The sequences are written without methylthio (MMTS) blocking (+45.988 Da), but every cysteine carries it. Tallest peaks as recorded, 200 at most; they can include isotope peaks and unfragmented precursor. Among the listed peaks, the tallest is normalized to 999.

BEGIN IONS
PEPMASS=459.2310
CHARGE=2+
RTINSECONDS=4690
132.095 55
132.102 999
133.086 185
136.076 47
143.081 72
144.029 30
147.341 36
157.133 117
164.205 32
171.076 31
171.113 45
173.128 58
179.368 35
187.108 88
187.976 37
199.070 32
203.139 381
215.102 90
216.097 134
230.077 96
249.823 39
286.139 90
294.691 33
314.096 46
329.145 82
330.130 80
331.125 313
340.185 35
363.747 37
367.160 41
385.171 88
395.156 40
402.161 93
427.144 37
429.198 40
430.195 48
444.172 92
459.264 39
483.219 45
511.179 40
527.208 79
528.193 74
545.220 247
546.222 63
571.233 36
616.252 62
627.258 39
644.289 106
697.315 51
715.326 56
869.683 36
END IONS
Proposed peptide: TNDVDVAAL
Match probability: 99%
Mods: none
Monoisotopic mass: 916.4502 Da
Error: -3.0 ppm
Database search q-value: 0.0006
Species: Marchantia polymorpha
Measured neutral mass: 916.447 Da
Specificity: one end was not made by the enzyme
Ions assigned: y1 132.102, int(AA) 143.081, int(VA) 171.113, int(DV-28) 187.108, b2-17 199.070, y2 203.139, int(DV) 215.102, b2 216.097, int(ND) 230.077, int(DVA) 286.139, b3-17 314.096, int(NDV) 329.145, int(DVD) 330.130, b3 331.125, int(DVDV) 429.198, b4 430.195, int(NDVD) 444.172, b5-18 527.208, b5-17 528.193, b5 545.220, b5 13C 546.222, b6-17 627.258, b6 644.289, b7-18 697.315, b7 715.326

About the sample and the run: The sample is from Marchantia polymorpha. Digestion protease: trypsin. MS/MS on Orbitrap Exploris 480, fragmentation by HCD.